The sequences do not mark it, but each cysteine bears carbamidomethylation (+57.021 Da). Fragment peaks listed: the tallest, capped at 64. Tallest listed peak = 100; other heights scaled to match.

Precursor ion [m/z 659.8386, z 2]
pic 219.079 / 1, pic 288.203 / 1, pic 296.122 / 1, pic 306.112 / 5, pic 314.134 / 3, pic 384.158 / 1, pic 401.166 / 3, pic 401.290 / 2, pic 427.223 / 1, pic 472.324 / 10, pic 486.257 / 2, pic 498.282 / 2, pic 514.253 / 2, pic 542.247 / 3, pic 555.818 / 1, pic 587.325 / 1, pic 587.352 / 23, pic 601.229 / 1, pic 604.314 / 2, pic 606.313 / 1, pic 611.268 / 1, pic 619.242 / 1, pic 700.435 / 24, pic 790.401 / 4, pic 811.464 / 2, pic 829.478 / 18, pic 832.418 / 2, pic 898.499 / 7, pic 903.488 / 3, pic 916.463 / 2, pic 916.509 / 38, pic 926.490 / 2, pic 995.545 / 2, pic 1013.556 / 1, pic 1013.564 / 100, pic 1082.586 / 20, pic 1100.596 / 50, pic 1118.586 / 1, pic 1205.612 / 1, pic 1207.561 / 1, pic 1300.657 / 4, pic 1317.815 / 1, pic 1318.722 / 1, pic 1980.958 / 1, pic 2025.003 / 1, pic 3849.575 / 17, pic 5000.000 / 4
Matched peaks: y2 at 288.203, y3 at 401.290, y4 at 472.324, y5 at 587.352, y6 at 700.435, y7 at 829.478, y8 at 916.509, y9 at 1013.564, y10 at 1100.596, b2 at 219.079, b3 at 306.112, b6 at 619.242, y7-H2O at 811.464, y8-H2O at 898.499, y9-H2O at 995.545, y9-H2O²⁺ at 498.282, y10-H2O at 1082.586, b6-H2O at 601.229, PSE-H2O internal at 296.122, PSE internal at 314.134, SPSE internal at 401.166, PSEID internal at 542.247
Candidate sequences: {"SMSPSEIDALLR": "almost certain, 99%"}
Mods: none | Molecular formula: C55H95N15O20S | Observed mass: 1317.663 Da

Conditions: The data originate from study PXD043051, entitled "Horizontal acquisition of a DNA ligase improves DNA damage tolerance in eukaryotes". The sample was sourced from Adineta vaga. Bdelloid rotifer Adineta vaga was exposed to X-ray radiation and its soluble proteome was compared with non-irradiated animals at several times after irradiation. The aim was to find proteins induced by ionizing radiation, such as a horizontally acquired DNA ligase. Conditions of this sample: material: whole animal soluble protein extract. The proteins underwent trypsin digestion. The data come from timsTOF Pro.